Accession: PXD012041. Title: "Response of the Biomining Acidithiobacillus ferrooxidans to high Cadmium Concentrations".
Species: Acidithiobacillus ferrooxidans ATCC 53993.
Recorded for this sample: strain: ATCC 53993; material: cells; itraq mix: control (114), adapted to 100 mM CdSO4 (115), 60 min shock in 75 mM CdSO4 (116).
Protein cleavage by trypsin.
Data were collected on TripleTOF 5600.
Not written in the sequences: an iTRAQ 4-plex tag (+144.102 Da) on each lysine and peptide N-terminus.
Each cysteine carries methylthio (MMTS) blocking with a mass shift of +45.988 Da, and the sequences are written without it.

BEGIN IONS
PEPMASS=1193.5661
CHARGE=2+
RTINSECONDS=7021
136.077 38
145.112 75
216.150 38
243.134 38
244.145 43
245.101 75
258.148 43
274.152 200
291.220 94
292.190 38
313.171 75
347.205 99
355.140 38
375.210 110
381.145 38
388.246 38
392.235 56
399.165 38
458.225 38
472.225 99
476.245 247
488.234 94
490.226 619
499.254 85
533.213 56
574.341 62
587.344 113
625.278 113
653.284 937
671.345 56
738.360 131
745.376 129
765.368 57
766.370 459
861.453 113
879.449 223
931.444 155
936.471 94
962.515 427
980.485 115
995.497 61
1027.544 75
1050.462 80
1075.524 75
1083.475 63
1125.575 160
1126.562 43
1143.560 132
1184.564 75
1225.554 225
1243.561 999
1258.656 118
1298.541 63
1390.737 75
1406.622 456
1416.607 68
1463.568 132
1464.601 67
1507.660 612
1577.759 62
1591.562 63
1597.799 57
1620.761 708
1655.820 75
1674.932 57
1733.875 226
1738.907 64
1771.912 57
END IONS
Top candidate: ETDYILTYPAGSWGPDEATR
Confidence in the match: 99%
Modified residues: only the fixed ones
Theoretical neutral mass: 2385.1247 Da
Mass error: -2.9 ppm
Explained intensity: 64%
Source protein: Glucose-6-phosphate 1-dehydrogenase (zwf, A0A2W1KKW3)
Species: Acidithiobacillus ferrooxidans
Neutral mass: 2385.118 Da
Residues whose order the peaks leave open: T2-D3, P9-S12, W13-D16, A18-R20
Ions assigned: {"136.08": "imm Y", "274.15": "b1", "347.21": "y3", "472.23": "b3-H2O", "476.25": "y4", "490.23": "b3", "653.28": "b4", "766.37": "b5", "861.45": "b6-H2O", "879.45": "b6", "931.44": "y8", "1125.58": "b8-H2O", "1143.56": "b8", "1184.56": "prec-H2O²⁺", "1225.55": "y12-H2O", "1243.56": "y12", "1406.62": "y13", "1507.66": "y14", "1620.76": "y15", "1733.88": "y16"}